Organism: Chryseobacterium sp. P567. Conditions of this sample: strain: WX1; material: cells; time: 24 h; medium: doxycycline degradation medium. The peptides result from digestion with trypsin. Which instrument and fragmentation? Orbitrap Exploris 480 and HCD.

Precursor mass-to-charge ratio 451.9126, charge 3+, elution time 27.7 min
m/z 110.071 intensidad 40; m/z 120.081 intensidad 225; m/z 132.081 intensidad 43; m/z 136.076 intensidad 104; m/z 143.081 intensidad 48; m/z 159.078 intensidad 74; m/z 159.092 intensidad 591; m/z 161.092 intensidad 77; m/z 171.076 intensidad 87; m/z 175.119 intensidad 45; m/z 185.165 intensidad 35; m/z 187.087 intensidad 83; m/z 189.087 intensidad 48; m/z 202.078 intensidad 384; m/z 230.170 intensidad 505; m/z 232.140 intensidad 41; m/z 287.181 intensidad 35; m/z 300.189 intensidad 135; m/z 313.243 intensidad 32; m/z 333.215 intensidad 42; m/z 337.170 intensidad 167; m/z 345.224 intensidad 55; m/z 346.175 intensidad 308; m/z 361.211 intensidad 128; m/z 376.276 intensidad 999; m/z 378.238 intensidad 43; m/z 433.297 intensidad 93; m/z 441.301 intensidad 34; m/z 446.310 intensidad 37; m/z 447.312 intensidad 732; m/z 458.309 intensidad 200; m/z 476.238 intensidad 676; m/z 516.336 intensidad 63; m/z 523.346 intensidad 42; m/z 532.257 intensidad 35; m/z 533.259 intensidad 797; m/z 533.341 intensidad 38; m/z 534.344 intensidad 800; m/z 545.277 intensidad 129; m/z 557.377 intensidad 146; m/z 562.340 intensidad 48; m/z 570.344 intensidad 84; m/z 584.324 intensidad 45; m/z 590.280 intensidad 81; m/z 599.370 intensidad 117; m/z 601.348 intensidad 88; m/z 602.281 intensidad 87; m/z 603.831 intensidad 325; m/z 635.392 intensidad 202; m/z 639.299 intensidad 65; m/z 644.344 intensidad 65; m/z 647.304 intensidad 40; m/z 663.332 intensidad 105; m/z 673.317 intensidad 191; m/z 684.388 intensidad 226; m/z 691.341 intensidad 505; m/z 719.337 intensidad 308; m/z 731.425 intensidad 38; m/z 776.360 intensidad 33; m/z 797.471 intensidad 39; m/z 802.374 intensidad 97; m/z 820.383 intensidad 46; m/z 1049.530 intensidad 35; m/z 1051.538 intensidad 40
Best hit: [+229.1629]-MN[+0.9840]GWTSAK[+229.1629]
P(correct): 0.99
Other possibilities: nothing close
PTMs: a TMT 6/10/11-plex tag on the N-terminus, deamidation on N2 and a TMT 6/10/11-plex tag on K8; Molecular formula: C54[13C]8H98N12[15N]2O17S; Bonds covered: 7 of 7; Order not shown by the fragments: none
What each peak is:
159.078,internal SA
159.092,imm. W
161.092,internal TS-CO
171.076,internal TS-H2O
189.087,internal TS
230.170,whole tag
333.215,a1
361.211,b1
376.276,y1
447.312,y2
476.238,b2
516.336,y3-H2O
533.259,b3
534.344,y3
635.392,y4
691.341,a4
719.337,b4
802.374,b5-H2O
820.383,b5